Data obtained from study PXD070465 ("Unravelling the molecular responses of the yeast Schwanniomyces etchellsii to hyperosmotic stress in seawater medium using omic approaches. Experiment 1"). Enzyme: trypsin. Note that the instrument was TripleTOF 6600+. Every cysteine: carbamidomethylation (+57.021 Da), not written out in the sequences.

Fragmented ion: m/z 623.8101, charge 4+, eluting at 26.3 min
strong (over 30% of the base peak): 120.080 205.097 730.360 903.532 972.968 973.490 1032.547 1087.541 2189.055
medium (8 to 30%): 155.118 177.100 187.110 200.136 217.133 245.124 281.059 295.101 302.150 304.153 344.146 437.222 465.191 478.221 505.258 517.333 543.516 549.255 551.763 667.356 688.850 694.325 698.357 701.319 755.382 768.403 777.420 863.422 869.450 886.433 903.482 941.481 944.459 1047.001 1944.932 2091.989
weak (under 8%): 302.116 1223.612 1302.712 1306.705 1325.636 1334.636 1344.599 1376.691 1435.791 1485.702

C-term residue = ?
Residue: arginine (R).

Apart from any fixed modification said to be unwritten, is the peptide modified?
No, none.

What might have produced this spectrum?
- FGVPFGYGGPHAAFFATTNKYSR [99%]

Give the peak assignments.
120.08,imm(F)
177.10,a2
205.10,b2
245.12,y2-NH3
302.15,int. PFG
505.26,y13+++
667.36,y5
688.85,y12++
694.33,b14-H2O++
730.36,y20+++
768.40,y6
869.45,y7
944.46,y17++
972.97,y18++
1087.54,y9
1376.69,y12
1944.93,y18
2091.99,y19
2189.06,y20

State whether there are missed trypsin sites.
1, namely after K20.

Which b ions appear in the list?
b2.

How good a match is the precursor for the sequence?
+1.6 ppm, based on a calculated m/z of 623.8091.